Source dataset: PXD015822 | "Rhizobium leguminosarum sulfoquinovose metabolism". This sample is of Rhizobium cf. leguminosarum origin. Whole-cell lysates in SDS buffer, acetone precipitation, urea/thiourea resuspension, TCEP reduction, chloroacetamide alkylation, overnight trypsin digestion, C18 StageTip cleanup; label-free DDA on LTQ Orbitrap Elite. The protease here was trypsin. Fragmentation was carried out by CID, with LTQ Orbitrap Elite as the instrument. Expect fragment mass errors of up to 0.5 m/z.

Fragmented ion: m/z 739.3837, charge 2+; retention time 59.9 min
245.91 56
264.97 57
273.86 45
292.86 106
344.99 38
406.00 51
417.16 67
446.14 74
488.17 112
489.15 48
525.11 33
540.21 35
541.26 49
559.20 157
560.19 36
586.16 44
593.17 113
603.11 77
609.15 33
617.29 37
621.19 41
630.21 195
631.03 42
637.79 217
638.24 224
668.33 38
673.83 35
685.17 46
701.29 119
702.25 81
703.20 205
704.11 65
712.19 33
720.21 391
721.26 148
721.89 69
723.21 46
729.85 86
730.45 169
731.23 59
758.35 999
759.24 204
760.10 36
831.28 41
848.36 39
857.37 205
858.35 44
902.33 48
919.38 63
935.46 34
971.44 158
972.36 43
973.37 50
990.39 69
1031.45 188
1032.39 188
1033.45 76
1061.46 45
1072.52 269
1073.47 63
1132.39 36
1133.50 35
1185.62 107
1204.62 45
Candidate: YEITNVGAAAALER, probability 99%
Modifications: none
Chemical formula: C64H104N18O22
Theoretical neutral mass: 1476.7573 Da
Precursor mass error: -3.0 ppm
Intensity explained: 66%
Cleavages seen: 10 of 13
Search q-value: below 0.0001
Order taken from the database: Y1-E2, L12-R14
Peak identities: 417.16 [y3], 488.17 [y4], 559.20 [y5], 630.21 [y6], 701.29 [y7], 758.35 [y8], 857.37 [y9], 971.44 [y10], 1072.52 [y11], 1185.62 [y12], 292.86 [b2], 406.00 [b3], 621.19 [b5], 720.21 [b6], 848.36 [b8], 919.38 [b9], 990.39 [b10], 1061.46 [b11], 541.26 [y5-H2O], 603.11 [b5-H2O], 703.20 [b6-NH3], 831.28 [b8-NH3], 902.33 [b9-NH3], 973.37 [b10-NH3], 264.97 [a2], 593.17 [a5], 730.45 [p-H2O^2], 560.19 [y5 M+1], 631.03 [y6 M+1], 704.11 [b6-NH3 M+1], 721.26 [b6 M+1], 858.35 [y9 M+1], 1073.47 [y11 M+1]